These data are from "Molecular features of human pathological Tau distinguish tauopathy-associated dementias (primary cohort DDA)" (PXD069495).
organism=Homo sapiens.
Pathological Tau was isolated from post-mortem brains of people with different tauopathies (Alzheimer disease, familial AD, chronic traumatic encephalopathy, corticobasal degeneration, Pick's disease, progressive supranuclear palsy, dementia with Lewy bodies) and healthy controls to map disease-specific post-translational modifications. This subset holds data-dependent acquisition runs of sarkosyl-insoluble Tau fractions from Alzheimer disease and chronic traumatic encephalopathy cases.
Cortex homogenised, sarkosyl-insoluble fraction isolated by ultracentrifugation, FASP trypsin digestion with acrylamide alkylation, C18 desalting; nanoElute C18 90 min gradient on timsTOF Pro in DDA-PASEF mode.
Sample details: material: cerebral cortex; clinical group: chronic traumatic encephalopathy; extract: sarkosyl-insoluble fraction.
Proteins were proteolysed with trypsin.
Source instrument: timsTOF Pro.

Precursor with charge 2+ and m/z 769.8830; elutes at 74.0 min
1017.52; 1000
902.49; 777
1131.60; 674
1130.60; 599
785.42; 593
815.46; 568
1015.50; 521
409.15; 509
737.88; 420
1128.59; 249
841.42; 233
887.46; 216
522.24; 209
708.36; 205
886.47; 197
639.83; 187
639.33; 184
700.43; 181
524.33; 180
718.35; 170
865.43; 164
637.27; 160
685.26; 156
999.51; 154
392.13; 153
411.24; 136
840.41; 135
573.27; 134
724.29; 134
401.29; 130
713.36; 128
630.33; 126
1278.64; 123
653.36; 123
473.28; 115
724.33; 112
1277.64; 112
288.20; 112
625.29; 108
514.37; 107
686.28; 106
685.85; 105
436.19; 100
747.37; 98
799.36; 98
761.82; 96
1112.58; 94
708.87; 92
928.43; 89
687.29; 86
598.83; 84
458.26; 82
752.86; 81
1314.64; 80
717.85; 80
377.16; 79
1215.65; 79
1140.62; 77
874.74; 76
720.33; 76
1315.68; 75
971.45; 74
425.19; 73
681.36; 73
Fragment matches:
288.20	y2 +IR
401.29	y3 +L
514.37	y4 +L
700.43	y6 +GE
815.46	y7 +N(deam)
902.49	y8 +S
1017.52	y9 +D
1130.60	y10 +L
1277.64	y11 +M(ox)
639.33	y11²⁺
409.15	b3 +NFM(ox)
522.24	b4 +L
637.27	b5 +D
724.29	b6 +S
999.51	y9-H2O
630.33	y11-H2O²⁺
392.13	b3-NH3
573.27	b5-CH4SO
737.88	precursor-CH4SO²⁺
639.83	y11²⁺ isotope
1131.60	y10 isotope
1278.64	y11 isotope
Proposed sequence: NFM(ox)LDSN(deam)GELLIR - confident, 99%
PTMs: oxidation on M3 and deamidation on N7
Chemical formula: C66H107N17O23S
Error: +4.4 ppm
Share of listed intensity explained: 54%
Bonds covered: 9 of 12
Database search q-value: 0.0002
Protein: Contactin-1 (CNTN1, Q12860)
Residues: 559-571
Observed mass: 1537.751 Da
Stretches of unproven order: N1-F2, G8-E9, I12-R13